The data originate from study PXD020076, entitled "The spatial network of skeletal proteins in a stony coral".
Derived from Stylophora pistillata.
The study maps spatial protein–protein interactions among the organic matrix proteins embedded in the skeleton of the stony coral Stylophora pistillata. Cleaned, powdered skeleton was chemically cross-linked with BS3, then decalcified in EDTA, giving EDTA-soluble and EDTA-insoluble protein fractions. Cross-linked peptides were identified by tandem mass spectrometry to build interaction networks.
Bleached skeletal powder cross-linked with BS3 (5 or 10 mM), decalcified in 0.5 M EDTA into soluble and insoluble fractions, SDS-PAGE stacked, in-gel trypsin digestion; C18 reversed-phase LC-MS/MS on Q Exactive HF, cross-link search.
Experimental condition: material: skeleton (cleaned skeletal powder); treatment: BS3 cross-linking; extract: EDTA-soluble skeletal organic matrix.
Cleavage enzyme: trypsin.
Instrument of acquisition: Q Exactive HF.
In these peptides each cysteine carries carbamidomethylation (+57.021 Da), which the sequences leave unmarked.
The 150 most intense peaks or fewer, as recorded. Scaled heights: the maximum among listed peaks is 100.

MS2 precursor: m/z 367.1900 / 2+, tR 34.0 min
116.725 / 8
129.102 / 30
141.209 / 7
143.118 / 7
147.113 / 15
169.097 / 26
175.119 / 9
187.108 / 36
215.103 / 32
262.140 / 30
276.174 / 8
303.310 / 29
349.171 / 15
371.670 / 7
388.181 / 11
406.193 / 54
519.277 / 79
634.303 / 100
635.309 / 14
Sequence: VDLGSDK
Estimated probability: 0.99
Molecular formula: C30H52N8O13; Theoretical neutral mass: 732.3654 Da; Error: +0.1 ppm; Share of listed intensity explained: 80%; Backbone bonds with an ion: 6 of 6; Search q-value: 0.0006
Explained peaks:
147.113	y1
262.140	y2
349.171	y3
406.193	y4
519.277	y5
634.303	y6
215.103	b2
129.102	y1-18
388.181	y4-18
187.108	a2
635.309	y6 isotope